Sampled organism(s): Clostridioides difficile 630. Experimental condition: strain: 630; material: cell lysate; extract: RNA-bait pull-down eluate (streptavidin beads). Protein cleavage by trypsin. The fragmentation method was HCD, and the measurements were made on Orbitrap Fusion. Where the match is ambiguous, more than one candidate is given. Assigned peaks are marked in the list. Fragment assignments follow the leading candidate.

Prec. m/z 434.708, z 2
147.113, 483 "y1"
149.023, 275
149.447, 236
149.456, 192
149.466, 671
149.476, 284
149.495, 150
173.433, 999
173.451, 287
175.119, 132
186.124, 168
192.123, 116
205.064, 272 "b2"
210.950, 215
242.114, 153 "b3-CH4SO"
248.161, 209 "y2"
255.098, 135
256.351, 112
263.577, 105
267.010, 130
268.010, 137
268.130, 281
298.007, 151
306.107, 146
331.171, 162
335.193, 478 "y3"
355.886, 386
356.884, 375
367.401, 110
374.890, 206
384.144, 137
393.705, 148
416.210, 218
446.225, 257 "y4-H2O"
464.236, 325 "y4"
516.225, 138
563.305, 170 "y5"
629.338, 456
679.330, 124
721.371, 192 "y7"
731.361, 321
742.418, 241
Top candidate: M(ox)GTVESTK
How sure: 0.99
Could also be: n/a
PTMs: oxidation on M1
Calculated monoisotopic mass: 867.4008 Da
Explained intensity: 24%
Bonds covered: 7 of 7
Taxon: Clostridioides difficile
Observed mass: 867.401 Da
Stretches of unproven order: none